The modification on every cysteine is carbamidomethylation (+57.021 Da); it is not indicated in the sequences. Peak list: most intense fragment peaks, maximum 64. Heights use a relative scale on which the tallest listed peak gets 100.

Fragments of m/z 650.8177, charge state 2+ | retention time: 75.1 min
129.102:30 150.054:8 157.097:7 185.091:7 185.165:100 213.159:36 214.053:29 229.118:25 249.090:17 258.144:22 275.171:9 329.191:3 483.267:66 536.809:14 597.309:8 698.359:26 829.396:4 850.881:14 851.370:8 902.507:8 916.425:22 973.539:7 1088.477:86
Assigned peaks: y3+ +PGR at 329.19 | y5+ +PG at 483.27 | y6+ +N at 597.31 | y7+ +T at 698.36 | y8+ +M at 829.40 | y9+ +S at 916.43 | y11+ +GD at 1088.48 | b2+ +VL at 213.16 | a2+ at 185.17
Suggested sequence: VLGDSMTNPGPGR
Probability correct: 99%
Next best: none
Molecular formula: C53H89N17O19S | Calculated mass: 1299.6241 Da | Error: -2.5 ppm | Intensity explained: 63% | Bonds covered: 7 of 12 | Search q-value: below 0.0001 | From protein: Transcriptional repressor, CI/C2 family (PP_3033, Q88IG6) | Order not fixed by the main ion series: V1-L2, G3-D4, P9-G10, P11-R13

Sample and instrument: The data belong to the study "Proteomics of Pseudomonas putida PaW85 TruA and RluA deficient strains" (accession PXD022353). Species sampled: Pseudomonas putida KT2440. Experimental condition: strain: PaW85 (KT2440 isogenic); material: whole cells; genotype: truA deletion; medium: M9 glucose + casamino acids; time: mid-log phase. Enzyme: trypsin. For these measurements the instrument was LTQ Orbitrap XL.